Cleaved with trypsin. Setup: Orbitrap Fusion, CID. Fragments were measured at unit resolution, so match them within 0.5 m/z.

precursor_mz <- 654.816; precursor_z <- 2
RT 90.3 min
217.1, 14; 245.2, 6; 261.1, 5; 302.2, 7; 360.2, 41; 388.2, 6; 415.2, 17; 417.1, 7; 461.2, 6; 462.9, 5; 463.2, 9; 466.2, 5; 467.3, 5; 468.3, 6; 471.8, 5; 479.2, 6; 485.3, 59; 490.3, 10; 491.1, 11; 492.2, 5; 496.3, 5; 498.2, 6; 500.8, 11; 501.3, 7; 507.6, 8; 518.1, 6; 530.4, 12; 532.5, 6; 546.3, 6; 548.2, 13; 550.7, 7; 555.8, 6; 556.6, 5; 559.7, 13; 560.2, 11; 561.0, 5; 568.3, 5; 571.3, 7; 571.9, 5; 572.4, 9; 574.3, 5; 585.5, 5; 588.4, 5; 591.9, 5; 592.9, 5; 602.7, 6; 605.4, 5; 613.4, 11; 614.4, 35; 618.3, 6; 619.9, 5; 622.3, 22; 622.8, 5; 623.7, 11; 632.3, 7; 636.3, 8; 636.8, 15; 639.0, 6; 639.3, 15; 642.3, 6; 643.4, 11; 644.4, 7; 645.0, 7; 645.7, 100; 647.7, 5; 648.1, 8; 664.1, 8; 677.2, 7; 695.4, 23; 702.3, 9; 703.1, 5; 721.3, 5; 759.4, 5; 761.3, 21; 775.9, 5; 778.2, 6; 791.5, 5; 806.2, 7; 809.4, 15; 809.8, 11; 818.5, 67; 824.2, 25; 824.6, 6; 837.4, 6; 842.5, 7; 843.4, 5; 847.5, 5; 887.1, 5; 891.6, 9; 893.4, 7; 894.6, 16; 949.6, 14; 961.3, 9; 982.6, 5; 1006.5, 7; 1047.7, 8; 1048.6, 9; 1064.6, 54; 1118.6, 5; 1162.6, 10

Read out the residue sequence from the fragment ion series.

Converting the precursor at m/z 654.816 (2+) to neutral mass gives 1307.617 Da.

Beginning at water plus a proton (19.018), read the y ions from the C-terminus:
y? 388.2: +369.2 = a gap, left open
y? 485.3: +97.1 = P
y? 614.4: +129.1 = E
y? 761.3: +146.9 = F
y? 818.5: +57.2 = G
y? 949.6: +131.1 = M
y? 1064.6: +115.0 = D
Difference between MH+ and the last y ion: 244.0 = possibly D + E, or F + P, or L/I + M, or M(+15.99) + P

In the b series, reading runs from the N-terminus and begins at a proton (1.007):
b2 245.2: +244.2 = possibly D + E, or F + P, or L/I + M, or M(+15.99) + P
b3 360.2: +115.0 = D
b4 491.1: +130.9 = M
b5 548.2: +57.1 = G
b6 695.4: +147.2 = F
b7 824.2: +128.8 = E
b? 1162.6: +338.4 = a gap, left open
Last b ion to MH+ minus water: 128.0 = K/Q

Between the cleavages of b 1162.6 and y 388.2, by the precursor mass: 241.2 = possibly K/Q + L/I

So far the sequence reads <gap 244.2>DMGFEP<gap 241.2>(K/Q), with masses in place of the unread parts.

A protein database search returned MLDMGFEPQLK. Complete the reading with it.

The gap of 244.2 is ML, calculated 244.125.
The gap of 241.2 is QL, calculated 241.143.
Total: 1307.625 Da calculated, 1307.617 Da from the precursor.

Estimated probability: 99%
Ions assigned:
  388.2 y3+
  485.3 y4+
  614.4 y5+
  761.3 y6+
  818.5 y7+
  949.6 y8+
  1064.6 y9+
  245.2 b2+
  360.2 b3+
  491.1 b4+
  548.2 b5+
  695.4 b6+
  824.2 b7+
  1162.6 b10+
  468.3 y4-NH3+
  530.4 b5-H2O+
  677.2 b6-H2O+
  217.1 a2+
  463.2 a4+
  645.7 p-H2O++